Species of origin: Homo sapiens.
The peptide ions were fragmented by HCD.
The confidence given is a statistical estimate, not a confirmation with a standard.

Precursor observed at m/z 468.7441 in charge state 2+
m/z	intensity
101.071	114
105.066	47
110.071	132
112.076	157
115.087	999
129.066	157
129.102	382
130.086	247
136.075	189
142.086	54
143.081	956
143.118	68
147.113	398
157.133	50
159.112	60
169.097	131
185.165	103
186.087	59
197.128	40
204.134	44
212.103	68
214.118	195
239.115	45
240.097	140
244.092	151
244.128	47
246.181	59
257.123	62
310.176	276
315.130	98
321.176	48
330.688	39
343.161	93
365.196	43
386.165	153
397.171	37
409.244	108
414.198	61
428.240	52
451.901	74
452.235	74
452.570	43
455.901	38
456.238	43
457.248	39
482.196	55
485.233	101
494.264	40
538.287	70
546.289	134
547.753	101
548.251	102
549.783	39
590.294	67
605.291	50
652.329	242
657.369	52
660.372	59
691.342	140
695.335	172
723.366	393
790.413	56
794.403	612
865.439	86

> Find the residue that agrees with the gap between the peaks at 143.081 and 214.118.
The peaks are 71.037 apart, matching alanine (A) with residue mass 71.037.

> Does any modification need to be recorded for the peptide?
Negative.

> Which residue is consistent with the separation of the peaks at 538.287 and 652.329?
They sit 114.042 apart, and that matches asparagine (N) (residue mass 114.043).

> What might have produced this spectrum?
1) AAAANEVYK (99%)

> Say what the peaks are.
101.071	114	n/a
105.066	47	n/a
110.071	132	n/a
112.076	157	n/a
115.087	999	a_2
129.066	157	n/a
129.102	382	y_1-H2O
130.086	247	y_1-NH3
136.075	189	immonium Y
142.086	54	n/a
143.081	956	b_2
143.118	68	n/a
147.113	398	y_1
157.133	50	n/a
159.112	60	n/a
169.097	131	n/a
185.165	103	n/a
186.087	59	internal-AN
197.128	40	n/a
204.134	44	n/a
212.103	68	n/a
214.118	195	b_3
239.115	45	n/a
240.097	140	n/a
244.092	151	internal-NE
244.128	47	n/a
246.181	59	n/a
257.123	62	internal-AAN
310.176	276	y_2
315.130	98	internal-ANE
321.176	48	n/a
330.688	39	n/a
343.161	93	internal-NEV
365.196	43	n/a
386.165	153	internal-AANE
397.171	37	n/a
409.244	108	y_3
414.198	61	internal-ANEV
428.240	52	n/a
451.901	74	n/a
452.235	74	n/a
452.570	43	n/a
455.901	38	n/a
456.238	43	n/a
457.248	39	n/a
482.196	55	n/a
485.233	101	n/a
494.264	40	n/a
538.287	70	y_4
546.289	134	n/a
547.753	101	n/a
548.251	102	n/a
549.783	39	n/a
590.294	67	n/a
605.291	50	n/a
652.329	242	y_5
657.369	52	n/a
660.372	59	n/a
691.342	140	n/a
695.335	172	n/a
723.366	393	y_6
790.413	56	n/a
794.403	612	y_7
865.439	86	y_8